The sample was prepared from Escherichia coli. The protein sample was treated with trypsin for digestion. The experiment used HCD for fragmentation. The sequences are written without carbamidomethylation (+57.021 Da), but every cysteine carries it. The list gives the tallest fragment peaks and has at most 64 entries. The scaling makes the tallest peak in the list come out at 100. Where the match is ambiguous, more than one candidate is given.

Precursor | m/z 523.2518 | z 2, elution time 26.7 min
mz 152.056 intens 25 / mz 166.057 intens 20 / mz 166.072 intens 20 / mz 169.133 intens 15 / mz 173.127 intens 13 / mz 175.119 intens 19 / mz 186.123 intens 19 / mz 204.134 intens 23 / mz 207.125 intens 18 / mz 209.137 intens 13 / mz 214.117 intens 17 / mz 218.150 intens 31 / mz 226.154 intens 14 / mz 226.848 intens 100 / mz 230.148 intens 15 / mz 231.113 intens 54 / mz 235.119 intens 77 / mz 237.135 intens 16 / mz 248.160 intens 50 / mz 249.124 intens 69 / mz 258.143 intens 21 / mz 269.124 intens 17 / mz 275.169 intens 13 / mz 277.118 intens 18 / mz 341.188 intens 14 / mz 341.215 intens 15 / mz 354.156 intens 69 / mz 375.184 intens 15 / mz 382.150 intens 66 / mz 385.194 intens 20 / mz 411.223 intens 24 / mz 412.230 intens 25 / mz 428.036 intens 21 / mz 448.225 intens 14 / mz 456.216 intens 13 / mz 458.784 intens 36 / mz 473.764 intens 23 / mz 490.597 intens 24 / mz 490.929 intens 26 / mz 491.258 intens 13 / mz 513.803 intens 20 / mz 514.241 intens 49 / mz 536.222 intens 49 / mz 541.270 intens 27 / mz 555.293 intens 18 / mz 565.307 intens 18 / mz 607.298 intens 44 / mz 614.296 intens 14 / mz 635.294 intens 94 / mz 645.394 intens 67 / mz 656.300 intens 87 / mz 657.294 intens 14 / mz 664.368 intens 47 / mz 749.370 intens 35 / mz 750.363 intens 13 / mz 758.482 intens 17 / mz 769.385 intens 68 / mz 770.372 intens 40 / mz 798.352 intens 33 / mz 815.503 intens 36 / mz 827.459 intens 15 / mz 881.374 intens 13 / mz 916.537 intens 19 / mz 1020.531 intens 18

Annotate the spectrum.
275.169 y2 +QK | 412.230 y3 +H | 541.270 y4 +E | 656.300 y5 +D | 769.385 y6 +L | 385.194 y6(2+) | 277.118 b2 +EF | 258.143 y2-17 | 881.374 b7-18 | 249.124 a2 | 514.241 prec-18(2+)

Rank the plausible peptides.
EFLDEHQK [secure]

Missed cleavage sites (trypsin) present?
No site was missed.